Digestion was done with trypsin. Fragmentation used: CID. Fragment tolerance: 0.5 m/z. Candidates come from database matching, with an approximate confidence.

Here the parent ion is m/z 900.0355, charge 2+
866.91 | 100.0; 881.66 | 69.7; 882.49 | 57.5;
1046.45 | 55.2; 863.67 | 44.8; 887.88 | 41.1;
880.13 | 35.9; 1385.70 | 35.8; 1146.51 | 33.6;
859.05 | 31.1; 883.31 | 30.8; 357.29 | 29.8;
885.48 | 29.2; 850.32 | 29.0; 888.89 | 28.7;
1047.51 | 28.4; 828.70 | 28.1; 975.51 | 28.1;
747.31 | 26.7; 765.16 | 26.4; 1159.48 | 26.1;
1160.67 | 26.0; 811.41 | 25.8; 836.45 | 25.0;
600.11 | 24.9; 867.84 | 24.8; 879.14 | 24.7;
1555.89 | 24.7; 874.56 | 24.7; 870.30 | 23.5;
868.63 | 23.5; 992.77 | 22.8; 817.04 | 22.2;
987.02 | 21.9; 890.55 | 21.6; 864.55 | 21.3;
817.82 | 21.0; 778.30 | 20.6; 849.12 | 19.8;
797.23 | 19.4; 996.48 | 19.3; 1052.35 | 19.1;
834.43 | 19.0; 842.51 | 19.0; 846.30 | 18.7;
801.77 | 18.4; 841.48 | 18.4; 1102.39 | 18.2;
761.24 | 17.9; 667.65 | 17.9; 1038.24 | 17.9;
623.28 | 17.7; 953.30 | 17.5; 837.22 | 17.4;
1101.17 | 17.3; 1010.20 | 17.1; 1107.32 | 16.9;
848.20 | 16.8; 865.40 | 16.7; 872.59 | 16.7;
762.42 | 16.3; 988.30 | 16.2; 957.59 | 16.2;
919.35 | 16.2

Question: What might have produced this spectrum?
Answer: LQTALLLAEVFVSGLPK, 99%

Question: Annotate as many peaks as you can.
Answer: 600.11: y6; 623.28: b6-NH3; 747.31: y7; 846.30: y8; 953.30: b9; 975.51: y9; 1046.45: y10; 1047.51: y10 isotope; 1159.48: y11; 1385.70: y13; 1555.89: b15

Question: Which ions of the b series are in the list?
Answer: b9 and b15.